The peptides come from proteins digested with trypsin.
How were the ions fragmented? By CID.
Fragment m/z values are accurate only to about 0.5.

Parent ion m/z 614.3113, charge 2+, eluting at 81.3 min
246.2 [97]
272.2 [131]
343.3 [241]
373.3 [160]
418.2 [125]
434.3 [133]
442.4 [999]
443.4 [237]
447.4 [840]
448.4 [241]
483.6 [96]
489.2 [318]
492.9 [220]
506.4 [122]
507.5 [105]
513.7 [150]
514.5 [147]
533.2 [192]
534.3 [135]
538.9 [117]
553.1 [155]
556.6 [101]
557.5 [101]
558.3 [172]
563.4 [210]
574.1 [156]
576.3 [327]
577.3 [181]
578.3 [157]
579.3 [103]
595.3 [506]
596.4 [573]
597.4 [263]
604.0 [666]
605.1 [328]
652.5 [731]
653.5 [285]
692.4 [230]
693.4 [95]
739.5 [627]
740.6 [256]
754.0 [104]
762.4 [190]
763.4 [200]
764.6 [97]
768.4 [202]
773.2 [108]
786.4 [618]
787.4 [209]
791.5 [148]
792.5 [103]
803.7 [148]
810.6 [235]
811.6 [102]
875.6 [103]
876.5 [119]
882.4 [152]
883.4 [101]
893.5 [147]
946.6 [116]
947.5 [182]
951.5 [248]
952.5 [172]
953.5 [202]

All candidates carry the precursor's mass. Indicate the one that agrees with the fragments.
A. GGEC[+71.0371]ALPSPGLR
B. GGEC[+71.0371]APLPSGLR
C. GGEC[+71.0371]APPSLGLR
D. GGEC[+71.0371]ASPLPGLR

Candidate D, GGEC[+71.0371]ASPLPGLR. The counts of b and y ions that match are 9 for A, 7 for B, 7 for C and 11 for D.

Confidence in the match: probable, 90%
Ions assigned: 442.4 y(4), 652.5 y(6), 739.5 y(7), 810.6 y(8), 492.9 y(9) 2+, 418.2 b(4), 489.2 b(5), 576.3 b(6), 786.4 b(8), 558.3 b(6)-H2O, 768.4 b(8)-H2O, 443.4 y(4) M+1, 653.5 y(6) M+1, 740.6 y(7) M+1, 787.4 b(8) M+1, 811.6 y(8) M+1